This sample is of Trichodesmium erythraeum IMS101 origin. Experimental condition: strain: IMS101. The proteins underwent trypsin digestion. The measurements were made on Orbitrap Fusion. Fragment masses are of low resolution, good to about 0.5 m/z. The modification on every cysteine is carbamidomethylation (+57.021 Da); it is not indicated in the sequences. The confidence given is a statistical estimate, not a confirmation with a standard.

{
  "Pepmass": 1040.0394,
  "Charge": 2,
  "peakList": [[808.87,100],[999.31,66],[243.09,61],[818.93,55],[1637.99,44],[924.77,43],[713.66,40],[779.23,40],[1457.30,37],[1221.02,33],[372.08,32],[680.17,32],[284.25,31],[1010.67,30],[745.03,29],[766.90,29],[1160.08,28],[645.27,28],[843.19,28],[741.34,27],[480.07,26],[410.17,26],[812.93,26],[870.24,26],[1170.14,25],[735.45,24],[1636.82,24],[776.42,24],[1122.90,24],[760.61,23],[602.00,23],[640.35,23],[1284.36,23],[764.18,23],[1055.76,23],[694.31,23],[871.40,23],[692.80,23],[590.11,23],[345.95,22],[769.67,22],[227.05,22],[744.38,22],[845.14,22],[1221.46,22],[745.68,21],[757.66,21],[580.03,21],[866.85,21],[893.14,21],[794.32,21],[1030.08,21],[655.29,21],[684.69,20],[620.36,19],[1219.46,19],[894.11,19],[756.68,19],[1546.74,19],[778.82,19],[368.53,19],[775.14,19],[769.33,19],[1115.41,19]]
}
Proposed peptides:
1) NQEAPTTGANILTIEEIHK [fairly high, 90%]
Elemental formula: C89H147N25O32; Calculated mass: 2078.0644 Da; Share of listed intensity explained: 14%; Bond coverage: 6 of 18; Protein match: 3-hydroxyacyl-[acyl-carrier-protein] dehydratase FabZ (fabZ, Q10ZA2); Position in protein: 23-41; Protein's organism: Trichodesmium erythraeum; Neutral mass: 2078.064 Da
Annotation: 243.09 is b2 | 818.93 is y15++ | 372.08 is b3 | 284.25 is y2 | 870.24 is b9 | 1636.82 is y15 | 655.29 is y5